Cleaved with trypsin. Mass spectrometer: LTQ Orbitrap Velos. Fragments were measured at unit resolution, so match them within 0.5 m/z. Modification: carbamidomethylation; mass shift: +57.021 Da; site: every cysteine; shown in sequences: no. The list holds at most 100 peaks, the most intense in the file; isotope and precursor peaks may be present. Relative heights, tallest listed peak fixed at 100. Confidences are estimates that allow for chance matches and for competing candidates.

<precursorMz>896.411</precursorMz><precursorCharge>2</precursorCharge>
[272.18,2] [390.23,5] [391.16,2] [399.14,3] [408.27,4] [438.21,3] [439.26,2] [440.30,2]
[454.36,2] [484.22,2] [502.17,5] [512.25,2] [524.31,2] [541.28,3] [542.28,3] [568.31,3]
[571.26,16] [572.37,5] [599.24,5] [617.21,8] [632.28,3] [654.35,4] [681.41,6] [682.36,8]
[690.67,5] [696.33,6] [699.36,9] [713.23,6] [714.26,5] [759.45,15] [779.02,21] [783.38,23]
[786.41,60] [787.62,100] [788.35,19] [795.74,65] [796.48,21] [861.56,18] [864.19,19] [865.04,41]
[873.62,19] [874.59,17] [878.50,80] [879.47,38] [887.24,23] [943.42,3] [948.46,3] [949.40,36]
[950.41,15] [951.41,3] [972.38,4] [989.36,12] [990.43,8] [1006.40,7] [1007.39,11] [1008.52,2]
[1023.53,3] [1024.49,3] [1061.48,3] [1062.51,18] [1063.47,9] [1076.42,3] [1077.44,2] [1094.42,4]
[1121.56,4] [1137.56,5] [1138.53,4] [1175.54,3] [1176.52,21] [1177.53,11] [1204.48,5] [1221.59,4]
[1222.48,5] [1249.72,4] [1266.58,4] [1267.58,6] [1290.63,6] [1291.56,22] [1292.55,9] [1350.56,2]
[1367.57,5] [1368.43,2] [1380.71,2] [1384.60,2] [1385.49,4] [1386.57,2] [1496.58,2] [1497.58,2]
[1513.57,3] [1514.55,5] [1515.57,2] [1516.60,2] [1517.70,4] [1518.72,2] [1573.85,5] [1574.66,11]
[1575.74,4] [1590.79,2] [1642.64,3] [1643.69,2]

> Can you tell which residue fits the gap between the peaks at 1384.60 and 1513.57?
The gap comes to 128.97. The residue that fits is glutamate (E), residue mass 129.04.

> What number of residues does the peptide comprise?
The peptide has 15 residues.

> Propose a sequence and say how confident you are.
1. AM(+15.99)GPENNLYSQYEQK(+4.03) (0.99)

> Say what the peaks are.
408.27 = y3, 571.26 = y4, 699.36 = y5, 786.41 = y6, 949.40 = y7, 1062.51 = y8, 1176.52 = y9, 1290.63 = y10, 1573.85 = y13, 787.62 = y13 2+, 502.17 = b5, 1006.40 = b9, 1221.59 = b11, 1384.60 = b12, 1513.57 = b13, 390.23 = y3-H2O, 681.41 = y5-H2O, 682.36 = y5-NH3, 484.22 = b5-H2O, 599.24 = b6-NH3, 713.23 = b7-NH3, 989.36 = b9-NH3, 1076.42 = b10-NH3, 1204.48 = b11-NH3, 1367.57 = b12-NH3, 1496.58 = b13-NH3, 887.24 = parent-H2O 2+, 572.37 = y4 isotope, 950.41 = y7 isotope, 990.43 = b9-NH3 isotope, 1063.47 = y8 isotope, 1077.44 = b10-NH3 isotope, 1177.53 = y9 isotope, 1368.43 = b12-NH3 isotope, 1497.58 = b13-NH3 isotope

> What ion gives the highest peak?
The peak at m/z 787.62 is y13 2+: the last 13 residues (GPENNLYSQYEQK), charge 2+.

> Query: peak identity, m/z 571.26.
At m/z 571.26: y4, corresponding to the last 4 residues (YEQK), charge 1+.

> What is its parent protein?
Interferon-induced GTP-binding protein Mx2 (MX2, P20592), residues 82 to 96.